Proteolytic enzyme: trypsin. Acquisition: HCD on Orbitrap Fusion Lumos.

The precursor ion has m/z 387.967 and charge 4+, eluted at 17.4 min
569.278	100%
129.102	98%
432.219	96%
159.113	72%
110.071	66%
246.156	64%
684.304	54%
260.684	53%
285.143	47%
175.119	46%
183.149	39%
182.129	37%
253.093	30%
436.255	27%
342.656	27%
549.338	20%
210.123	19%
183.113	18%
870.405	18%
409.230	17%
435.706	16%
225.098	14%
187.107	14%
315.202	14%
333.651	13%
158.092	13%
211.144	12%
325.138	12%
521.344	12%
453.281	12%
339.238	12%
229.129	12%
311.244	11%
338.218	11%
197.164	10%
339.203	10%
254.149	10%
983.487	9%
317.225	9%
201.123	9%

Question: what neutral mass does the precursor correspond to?
Mass (neutral) 1547.839 Da, computed as (m/z − 1.00728) × 4.

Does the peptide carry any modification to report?
No.

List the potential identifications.
QVKPILSVDHGEAR
ID confidence: 0.99

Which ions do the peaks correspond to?
imm H (110.07); y1-17 (158.09); SV-28 internal (159.11); y1 (175.12); LS-18 internal (183.11); PI-28 internal (183.15); SV internal (187.11); LS internal (201.12); b2-18 (210.12); PI internal (211.14); DH-28 internal (225.10); y2-17 (229.13); y2 (246.16); DH internal (253.09); y5^2 (285.14); y6-18^2 (333.65); b3-18 (338.22); b3-17 (339.20); KPI internal (339.24); y6^2 (342.66); y4 (432.22); y8^2 (435.71); b4-17 (436.26); b4 (453.28); b5-17 (549.34); y5 (569.28); y6 (684.30); y8 (870.41); y9 (983.49)